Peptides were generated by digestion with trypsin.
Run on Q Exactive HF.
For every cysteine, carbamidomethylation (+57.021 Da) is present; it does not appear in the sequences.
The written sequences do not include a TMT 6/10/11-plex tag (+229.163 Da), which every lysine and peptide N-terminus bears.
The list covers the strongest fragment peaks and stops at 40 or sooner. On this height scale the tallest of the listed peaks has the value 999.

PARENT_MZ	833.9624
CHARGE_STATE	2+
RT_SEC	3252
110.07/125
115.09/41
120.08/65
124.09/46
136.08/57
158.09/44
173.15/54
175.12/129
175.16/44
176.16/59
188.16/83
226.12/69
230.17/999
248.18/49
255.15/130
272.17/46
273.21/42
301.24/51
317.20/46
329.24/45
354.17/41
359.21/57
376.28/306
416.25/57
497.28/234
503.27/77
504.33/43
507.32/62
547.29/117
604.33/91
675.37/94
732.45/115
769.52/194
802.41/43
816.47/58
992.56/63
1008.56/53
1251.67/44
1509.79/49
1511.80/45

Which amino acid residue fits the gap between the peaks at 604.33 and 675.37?
Gap of 71.04 observed, consistent with residue mass 71.04 for alanine (A).

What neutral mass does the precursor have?
Applying (m/z − 1.00728) × 2 yields 1665.910 Da.

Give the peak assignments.
y1 +R = 175.12; y2 +P = 272.17; y4 +PQ = 497.28; y9 = 992.56; y12 +STA = 1251.67; b1 +W = 416.25; b3 +ST = 604.33; b4 +A = 675.37; y1-NH3 = 158.09; y2-NH3 = 255.15; APG internal = 226.12; tag ion = 230.17

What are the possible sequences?
WSTAPGLVEPQPR [0.99]

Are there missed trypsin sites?
Missed cleavages: none.

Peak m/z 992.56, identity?
The peak at m/z 992.56 is the ion y9, which here means the last 9 residues (PGLVEPQPR), charge 1+.